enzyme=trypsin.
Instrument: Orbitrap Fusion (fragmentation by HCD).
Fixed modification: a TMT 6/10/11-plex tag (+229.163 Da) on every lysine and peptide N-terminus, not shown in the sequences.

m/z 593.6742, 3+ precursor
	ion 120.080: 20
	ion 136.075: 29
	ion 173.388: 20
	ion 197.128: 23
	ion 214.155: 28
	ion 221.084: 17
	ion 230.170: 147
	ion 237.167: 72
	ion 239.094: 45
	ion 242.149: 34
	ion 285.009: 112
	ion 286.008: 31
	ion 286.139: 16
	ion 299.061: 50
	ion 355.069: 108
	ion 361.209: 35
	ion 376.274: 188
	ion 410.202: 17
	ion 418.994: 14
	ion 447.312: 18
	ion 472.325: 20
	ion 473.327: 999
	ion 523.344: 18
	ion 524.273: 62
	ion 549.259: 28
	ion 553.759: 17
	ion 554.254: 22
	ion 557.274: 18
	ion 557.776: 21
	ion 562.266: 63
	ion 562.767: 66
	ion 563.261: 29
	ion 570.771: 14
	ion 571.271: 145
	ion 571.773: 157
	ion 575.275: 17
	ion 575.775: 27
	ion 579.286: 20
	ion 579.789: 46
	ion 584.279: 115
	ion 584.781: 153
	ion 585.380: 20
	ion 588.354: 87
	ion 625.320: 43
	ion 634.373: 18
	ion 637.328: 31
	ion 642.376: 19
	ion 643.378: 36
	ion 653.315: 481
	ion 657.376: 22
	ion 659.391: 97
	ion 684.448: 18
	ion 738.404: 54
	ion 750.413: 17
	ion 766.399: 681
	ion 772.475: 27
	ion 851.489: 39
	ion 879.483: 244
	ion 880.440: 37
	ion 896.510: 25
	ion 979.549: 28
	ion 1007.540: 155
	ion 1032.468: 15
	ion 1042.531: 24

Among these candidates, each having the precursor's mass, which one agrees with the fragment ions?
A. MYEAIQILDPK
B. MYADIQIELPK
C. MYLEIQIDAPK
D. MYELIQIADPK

Candidate D.

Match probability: 99%
Peak identities:
mz,ion
136.075,immonium Y
214.155,int. IQ-CO
230.170,whole tag
237.167,y2^2+
242.149,int. IQ
361.209,b1
376.274,y1
473.327,y2
524.273,b2
588.354,y3
625.320,a3
653.315,b3
659.391,y4
738.404,a4
766.399,b4
772.475,y5
851.489,a5
879.483,b5
979.549,a6
1007.540,b6